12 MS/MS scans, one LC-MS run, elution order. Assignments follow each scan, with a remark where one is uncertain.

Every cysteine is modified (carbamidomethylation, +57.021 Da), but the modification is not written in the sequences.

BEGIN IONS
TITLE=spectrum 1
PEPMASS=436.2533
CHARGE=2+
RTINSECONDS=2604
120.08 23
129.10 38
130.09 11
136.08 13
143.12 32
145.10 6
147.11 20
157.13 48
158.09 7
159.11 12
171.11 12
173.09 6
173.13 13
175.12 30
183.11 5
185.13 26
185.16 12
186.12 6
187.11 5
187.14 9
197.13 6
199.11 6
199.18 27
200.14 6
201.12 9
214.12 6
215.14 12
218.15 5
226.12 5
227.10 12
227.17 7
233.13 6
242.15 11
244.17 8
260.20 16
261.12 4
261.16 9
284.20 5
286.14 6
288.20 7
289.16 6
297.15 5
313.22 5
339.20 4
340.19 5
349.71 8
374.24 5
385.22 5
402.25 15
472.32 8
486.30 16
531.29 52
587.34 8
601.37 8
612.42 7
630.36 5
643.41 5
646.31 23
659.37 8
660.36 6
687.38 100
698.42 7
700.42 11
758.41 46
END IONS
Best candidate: none found

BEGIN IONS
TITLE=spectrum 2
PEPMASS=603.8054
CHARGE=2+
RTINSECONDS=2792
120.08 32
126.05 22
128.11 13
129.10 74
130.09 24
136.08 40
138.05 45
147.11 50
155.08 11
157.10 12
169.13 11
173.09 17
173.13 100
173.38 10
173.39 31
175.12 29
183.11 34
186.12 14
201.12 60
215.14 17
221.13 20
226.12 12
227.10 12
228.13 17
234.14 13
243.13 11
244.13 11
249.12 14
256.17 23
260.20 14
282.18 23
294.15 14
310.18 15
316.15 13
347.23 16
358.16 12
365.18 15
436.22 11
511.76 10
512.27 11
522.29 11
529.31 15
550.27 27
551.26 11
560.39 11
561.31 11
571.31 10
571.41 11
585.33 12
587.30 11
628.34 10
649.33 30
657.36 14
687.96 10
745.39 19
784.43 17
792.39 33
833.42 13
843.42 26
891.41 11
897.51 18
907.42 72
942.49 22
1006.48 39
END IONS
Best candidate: VTVDE(+14.02)VNAAM(+15.99)K (prob. 85%); or something unlisted (prob. 15%)
Calculated mass: 1205.5962 Da
Intensity explained: 49%
Order taken from the database: V1-T2
Interpreted peaks:
173.13  a2
129.10  y1-H2O
907.42  y8
201.12  b2
147.11  y1
1006.48  y9
183.11  b2-H2O
792.39  y7
649.33  y6
550.27  y5
843.42  y8-CH4SO
130.09  y1-NH3
282.18  b3-H2O
942.49  y9-CH4SO
365.18  y3
294.15  y2
316.15  int. TVD
585.33  y6-CH4SO
358.16  int. VDE(+14.02)
436.22  y4

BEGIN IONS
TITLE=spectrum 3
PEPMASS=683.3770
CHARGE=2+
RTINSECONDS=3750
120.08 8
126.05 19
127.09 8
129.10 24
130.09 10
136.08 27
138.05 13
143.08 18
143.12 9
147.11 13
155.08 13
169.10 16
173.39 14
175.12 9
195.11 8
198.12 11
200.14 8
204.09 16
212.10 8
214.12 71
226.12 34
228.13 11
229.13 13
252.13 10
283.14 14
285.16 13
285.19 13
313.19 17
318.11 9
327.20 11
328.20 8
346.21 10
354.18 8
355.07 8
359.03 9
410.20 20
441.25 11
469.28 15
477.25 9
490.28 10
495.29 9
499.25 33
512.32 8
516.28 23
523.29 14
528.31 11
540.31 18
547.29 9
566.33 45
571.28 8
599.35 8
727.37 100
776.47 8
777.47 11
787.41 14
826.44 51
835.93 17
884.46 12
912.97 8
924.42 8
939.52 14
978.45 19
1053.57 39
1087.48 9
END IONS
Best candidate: AAAVNIVPNS(-18.01)TGAAK (prob. 65%); or AAAVNIVPNST(-18.01)GAAK (prob. 20%); or something unlisted (prob. 15%)
Interpreted peaks under the best match:
727.37  y8
214.12  b3
826.44  y9
1053.57  y11
499.25  y6-NH3
129.10  y1-H2O
516.28  y6
410.20  b5-NH3
540.31  b6
143.08  b2
313.19  b4
939.52  y10
523.29  b6-NH3
285.16  int. AVN
285.19  a4
147.11  y1
327.20  int. VNI
228.13  int. NI
130.09  y1-NH3
346.21  y4
200.14  y2-H2O
212.10  int. PN
328.20  y4-H2O
512.32  a6

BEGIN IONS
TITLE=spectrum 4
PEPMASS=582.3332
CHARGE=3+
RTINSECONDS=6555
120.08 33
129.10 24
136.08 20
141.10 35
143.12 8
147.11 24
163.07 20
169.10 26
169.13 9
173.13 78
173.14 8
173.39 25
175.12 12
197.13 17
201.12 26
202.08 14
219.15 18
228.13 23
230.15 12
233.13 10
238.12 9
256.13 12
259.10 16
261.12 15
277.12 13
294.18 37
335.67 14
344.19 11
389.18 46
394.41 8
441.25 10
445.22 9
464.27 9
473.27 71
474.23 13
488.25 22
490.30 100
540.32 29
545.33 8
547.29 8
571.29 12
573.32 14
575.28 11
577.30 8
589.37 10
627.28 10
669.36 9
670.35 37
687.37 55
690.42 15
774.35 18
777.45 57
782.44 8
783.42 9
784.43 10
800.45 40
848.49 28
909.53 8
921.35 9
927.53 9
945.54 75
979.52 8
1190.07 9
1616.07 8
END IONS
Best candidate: SKEEIVIPASTVPVFK as its M+1 isotope (prob. 99%)
Calculated mass: 1742.9818 Da
Intensity explained: 38%
Order taken from the database: S1-I7
Interpreted peaks:
490.30  y4
945.54  y9
473.27  y9 2+
777.45  y7
294.18  y2
120.08  Imm-F
848.49  y8
129.10  y1-H2O
147.11  y1
197.13  y3 2+
690.42  y6
256.13  int. PAS
589.37  y5
238.12  int. PAS-H2O
464.27  y9-H2O 2+
927.53  y9-H2O

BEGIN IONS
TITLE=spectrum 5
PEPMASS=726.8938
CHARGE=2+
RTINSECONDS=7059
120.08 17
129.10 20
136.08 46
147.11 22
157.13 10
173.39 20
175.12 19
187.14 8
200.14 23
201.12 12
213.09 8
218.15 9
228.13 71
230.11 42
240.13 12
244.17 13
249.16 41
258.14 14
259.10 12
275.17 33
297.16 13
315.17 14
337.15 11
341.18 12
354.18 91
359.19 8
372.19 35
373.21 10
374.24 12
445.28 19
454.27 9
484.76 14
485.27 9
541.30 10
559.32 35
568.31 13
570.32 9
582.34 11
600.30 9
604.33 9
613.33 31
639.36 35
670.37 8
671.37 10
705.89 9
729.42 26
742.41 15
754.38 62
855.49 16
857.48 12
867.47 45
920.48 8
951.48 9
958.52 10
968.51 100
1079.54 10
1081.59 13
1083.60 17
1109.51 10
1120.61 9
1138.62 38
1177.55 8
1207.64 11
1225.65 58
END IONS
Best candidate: (+43.01)-AISGLTIDGHAVGAK (prob. 85%); or something unlisted (prob. 15%)
Calculated mass: 1451.7732 Da
Intensity explained: 64%
Order taken from the database: A1-I2
Interpreted peaks:
968.51  y10
354.18  b4-H2O
228.13  b2
754.38  y8
1225.65  y13
867.47  y9
1138.62  y12
639.36  y7
372.19  b4
275.17  y3
613.33  y13 2+
200.14  a2
147.11  y1
129.10  y1-H2O
445.28  y5
315.17  b3
484.76  y10 2+
258.14  y3-NH3
568.31  b6-H2O
1081.59  y11
297.16  b3-H2O
374.24  y4
201.12  y2-NH3
582.34  y6
1207.64  y13-H2O
541.30  y11 2+
1079.54  b11
951.48  y10-NH3
485.27  b5
604.33  y13-H2O 2+
218.15  y2
1120.61  y12-H2O
359.19  int. SGLT

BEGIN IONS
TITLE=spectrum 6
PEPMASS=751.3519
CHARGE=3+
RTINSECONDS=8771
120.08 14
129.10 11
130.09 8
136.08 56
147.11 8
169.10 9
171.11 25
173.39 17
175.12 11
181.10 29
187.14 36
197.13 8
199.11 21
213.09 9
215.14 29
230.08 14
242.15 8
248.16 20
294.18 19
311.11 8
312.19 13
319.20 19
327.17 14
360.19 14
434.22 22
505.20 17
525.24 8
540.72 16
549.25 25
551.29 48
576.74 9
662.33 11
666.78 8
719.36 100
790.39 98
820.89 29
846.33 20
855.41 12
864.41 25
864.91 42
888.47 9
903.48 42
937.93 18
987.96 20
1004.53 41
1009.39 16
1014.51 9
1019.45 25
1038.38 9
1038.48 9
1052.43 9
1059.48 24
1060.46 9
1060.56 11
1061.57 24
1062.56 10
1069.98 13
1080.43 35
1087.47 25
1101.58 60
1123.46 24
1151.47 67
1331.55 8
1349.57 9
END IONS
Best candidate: ITYM(+15.99)SPDYAAPTLAGLDDATK with a sodium ion in place of a proton (+21.982 Da) (unlocalised) (prob. 90%)
Interpreted peaks:
719.36  y7
790.39  y8
1151.47  b10
1101.58  y11
136.08  Imm-Y
551.29  y11 2+
903.48  y9
864.91  y17 2+ isotope
1004.53  y10
187.14  a2
1080.43  b9
181.10  int. PT-H2O
215.14  b2
820.89  y16 2+
1019.45  y19 2+
549.25  y5
1087.47  b10-CH4SO
864.41  y17 2+
171.11  int. GL
434.22  y4
199.11  int. PT
846.33  b7
248.16  y2
294.18  int. PTL-H2O
319.20  y3
937.93  y18 2+
1009.39  b8
360.19  b3-H2O
312.19  int. PTL
1069.98  y20 2+
855.41  y17-H2O 2+
662.33  y6
129.10  y1-H2O
1052.43  a9
1349.57  b12
169.10  int. AP
197.13  b2-H2O
147.11  y1
242.15  int. LAG
130.09  y1-NH3
1331.55  b12-H2O
311.11  int. YM(+15.99)
525.24  b4

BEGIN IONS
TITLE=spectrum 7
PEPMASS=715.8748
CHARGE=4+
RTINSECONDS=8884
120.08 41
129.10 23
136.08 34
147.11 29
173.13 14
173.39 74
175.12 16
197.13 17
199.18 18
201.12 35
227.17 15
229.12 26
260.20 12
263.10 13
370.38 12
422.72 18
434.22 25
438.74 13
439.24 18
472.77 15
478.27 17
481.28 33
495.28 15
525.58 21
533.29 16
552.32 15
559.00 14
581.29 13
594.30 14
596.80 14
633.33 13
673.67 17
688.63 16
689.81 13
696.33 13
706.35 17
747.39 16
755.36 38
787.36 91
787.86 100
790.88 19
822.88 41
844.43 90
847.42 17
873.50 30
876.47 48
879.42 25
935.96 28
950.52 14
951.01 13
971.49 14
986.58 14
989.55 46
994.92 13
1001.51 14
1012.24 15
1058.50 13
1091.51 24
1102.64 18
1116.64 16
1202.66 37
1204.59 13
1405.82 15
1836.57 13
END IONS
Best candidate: LGVAHGVANGILLAPVM(+15.99)EYNKDFTGEK as its M+1 isotope (prob. 85%); or something unlisted (prob. 15%)
Calculated mass: 2858.4637 Da
Intensity explained: 44%
Order taken from the database: L1-H5, G6-G10, P15-K21, T24-E26
Interpreted peaks:
787.86  y13 2+ isotope
787.36  y13 2+
876.47  b10
989.55  b11
120.08  Imm-F
822.88  y14 2+
755.36  y13-CH4SO 2+
136.08  Imm-Y
147.11  y1
935.96  y16 2+
879.42  y15 2+
434.22  y4
129.10  y1-H2O
790.88  y14-CH4SO 2+
439.24  b10 2+ isotope
1102.64  b12
478.27  b5
495.28  b11 2+
438.74  b10 2+
696.33  y6
581.29  y5

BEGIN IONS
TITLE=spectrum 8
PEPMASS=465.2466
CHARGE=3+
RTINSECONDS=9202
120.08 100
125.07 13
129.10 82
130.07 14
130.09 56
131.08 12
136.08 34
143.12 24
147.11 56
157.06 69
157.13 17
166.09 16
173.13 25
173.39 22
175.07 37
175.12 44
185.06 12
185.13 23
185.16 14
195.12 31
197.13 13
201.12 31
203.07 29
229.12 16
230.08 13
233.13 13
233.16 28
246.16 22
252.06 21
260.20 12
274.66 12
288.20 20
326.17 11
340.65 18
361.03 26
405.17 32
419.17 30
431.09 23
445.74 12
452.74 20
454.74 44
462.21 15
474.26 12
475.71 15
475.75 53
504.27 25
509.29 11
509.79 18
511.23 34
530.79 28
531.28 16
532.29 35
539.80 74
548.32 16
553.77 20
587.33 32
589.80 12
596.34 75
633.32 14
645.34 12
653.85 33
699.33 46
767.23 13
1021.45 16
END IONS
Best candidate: SDLAVPSELALLK with a calcium ion in place of two protons (+37.947 Da) (unlocalised) (prob. 90%)
Interpreted peaks:
129.10  y1-H2O
596.34  y11 2+
539.80  y10 2+
147.11  y1
130.09  y1-NH3
454.74  y8 2+
175.07  a2
653.85  y12 2+
587.33  y11-H2O 2+
203.07  b2
530.79  y10-H2O 2+
504.27  y9 2+
1021.45  b10
531.28  y10-NH3 2+
185.06  b2-H2O
445.74  y8-H2O 2+
260.20  y2

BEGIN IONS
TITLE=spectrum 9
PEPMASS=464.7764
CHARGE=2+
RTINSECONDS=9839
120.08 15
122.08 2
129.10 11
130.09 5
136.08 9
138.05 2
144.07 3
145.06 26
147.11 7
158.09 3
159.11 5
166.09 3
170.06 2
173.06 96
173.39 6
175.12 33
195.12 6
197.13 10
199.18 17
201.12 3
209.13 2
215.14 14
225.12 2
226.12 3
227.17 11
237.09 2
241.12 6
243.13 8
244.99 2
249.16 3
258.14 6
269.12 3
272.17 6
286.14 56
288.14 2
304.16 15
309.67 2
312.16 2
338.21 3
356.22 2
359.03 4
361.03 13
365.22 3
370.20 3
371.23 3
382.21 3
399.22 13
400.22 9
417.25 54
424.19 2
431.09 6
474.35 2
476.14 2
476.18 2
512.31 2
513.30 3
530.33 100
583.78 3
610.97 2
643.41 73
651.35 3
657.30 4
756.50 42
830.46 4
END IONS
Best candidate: (+43.01)-ELLLLER (prob. 90%)
Calculated mass: 927.5389 Da
Intensity explained: 76%
Order taken from the database: none
Interpreted peaks:
530.33  y4
173.06  b1
643.41  y5
286.14  b2
417.25  y3
756.50  y6
175.12  y1
145.06  a1
199.18  int. LL-CO
304.16  y2
215.14  int. LE-CO
399.22  b3
227.17  int. LL
400.22  y3-NH3
243.13  int. LE
258.14  a2
158.09  y1-NH3
371.23  a3
338.21  int. LLE-H2O
513.30  y4-NH3
512.31  b4
225.12  int. LE-H2O
356.22  int. LLE

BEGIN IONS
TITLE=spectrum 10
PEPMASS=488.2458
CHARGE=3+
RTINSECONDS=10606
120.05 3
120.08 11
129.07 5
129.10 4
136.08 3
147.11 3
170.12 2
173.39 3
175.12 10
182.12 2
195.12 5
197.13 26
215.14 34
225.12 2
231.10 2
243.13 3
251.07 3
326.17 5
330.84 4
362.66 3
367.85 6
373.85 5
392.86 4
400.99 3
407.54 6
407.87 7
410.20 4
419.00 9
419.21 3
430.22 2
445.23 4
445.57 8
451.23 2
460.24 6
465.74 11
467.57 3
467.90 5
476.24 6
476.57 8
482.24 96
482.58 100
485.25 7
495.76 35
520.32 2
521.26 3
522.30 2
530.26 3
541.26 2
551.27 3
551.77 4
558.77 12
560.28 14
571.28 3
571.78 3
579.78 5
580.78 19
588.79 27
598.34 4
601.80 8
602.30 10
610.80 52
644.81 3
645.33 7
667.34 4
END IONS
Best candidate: unidentified

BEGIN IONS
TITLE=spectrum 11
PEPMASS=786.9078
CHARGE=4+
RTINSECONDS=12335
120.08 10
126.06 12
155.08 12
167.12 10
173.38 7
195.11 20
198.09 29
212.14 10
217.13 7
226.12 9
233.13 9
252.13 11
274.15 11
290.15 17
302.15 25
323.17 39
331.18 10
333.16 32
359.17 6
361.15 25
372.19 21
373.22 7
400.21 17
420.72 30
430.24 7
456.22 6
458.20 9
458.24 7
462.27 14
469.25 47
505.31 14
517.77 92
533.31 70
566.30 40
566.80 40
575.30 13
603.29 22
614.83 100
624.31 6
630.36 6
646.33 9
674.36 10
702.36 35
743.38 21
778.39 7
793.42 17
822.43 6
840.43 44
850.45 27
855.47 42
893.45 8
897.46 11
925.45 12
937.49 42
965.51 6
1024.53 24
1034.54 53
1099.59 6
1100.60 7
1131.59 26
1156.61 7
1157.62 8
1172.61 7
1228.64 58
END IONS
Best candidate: (+43.01)-GPYPPGPLAPPQPFGPGFVPPPPPPPYGPGR (prob. 40%); or something unlisted (prob. 60%)
Interpreted peaks:
614.83  y12 2+
517.77  y10 2+
533.31  int. PPGPLA
1228.64  y12
1034.54  y10
469.25  y9 2+
840.43  y8
937.49  y9
566.80  y11 2+ isotope
566.30  y11 2+
323.17  int. PPQ
333.16  a3
420.72  y8 2+
198.09  b2
1131.59  y11
361.15  b3
302.15  int. PFG
603.29  int. PFGPGF
372.19  y7 2+
743.38  y7
195.11  int. PP
462.27  int. PPGPL
155.08  int. PG
252.13  int. PPG
167.12  int. PP-CO
120.08  Imm-F
458.20  b4
226.12  int. PQ
646.33  y6
893.45  b9
624.31  int. PPQPFG
359.17  int. FGPG
456.22  int. PFGPG
965.51  y19 2+

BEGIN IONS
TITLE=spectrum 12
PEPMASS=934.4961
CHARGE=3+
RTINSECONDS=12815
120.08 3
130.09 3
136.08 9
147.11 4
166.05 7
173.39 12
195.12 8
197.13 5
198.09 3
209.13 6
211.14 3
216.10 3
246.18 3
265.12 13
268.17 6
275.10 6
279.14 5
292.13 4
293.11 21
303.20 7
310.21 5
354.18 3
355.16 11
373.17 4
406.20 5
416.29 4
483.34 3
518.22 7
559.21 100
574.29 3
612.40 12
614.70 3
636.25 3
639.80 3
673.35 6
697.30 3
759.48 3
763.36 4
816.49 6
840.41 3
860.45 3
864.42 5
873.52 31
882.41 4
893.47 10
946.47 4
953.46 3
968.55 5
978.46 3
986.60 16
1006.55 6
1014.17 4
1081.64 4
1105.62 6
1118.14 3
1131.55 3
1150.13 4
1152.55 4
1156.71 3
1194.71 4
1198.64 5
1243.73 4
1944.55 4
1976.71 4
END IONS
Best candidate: EYIPAVGEGIEEAAQSGILGGFPVLGVK as its M+1 isotope (prob. 90%); or EYIPAVGEGIEEAAQ(+0.98)SGILGGFPVLGVK (prob. 10%)
Calculated mass: 2799.4695 Da
Intensity explained: 37%
Order taken from the database: E1-Y2, P4-A5, G7-Q15, G17-I18, P23-V24
Interpreted peaks under the best match:
873.52  y9
293.11  b2
986.60  y10
265.12  a2
612.40  y6
136.08  Imm-Y
303.20  y3
673.35  b6
816.49  y8
268.17  int. PAV
275.10  b2-H2O
406.20  b3
310.21  int. PVL
416.29  y4
147.11  y1
1243.73  y13
574.29  b5
130.09  y1-NH3
1156.71  y12
246.18  y2
120.08  Imm-F
759.48  y7

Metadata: The digest was prepared with trypsin. The instrument was Orbitrap Fusion, and the fragmentation method was HCD.